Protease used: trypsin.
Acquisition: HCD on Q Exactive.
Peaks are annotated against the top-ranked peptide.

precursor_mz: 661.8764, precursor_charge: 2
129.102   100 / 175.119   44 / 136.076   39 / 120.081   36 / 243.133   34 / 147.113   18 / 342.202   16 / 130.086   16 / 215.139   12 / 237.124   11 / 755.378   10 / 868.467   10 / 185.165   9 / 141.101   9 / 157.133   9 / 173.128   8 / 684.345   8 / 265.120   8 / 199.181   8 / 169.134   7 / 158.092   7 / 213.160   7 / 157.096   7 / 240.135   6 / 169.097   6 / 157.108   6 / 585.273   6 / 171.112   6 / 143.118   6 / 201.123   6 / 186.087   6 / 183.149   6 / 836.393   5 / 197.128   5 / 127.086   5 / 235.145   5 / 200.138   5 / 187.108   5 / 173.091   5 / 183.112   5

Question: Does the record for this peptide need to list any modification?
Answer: No, none to report.

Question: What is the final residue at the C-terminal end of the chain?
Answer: It is arginine (R).

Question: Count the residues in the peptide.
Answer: Residues: 12.

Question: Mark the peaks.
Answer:
157.108  y1-H2O+
158.092  y1-NH3+
175.119  y1+
215.139  a2+
243.133  b2+
342.202  b3+
585.273  y5+
684.345  y6+
755.378  y7+
868.467  y8+

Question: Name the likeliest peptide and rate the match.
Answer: LEVILAVGHTDR (very strong)

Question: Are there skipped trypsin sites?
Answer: It has none.

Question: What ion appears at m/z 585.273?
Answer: m/z: 585.273 | Ion: y5+ | Description: the last 5 residues (GHTDR), charge 1+

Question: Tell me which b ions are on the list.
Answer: b2 and b3.

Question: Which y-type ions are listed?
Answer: y1, y5, y6, y7 and y8.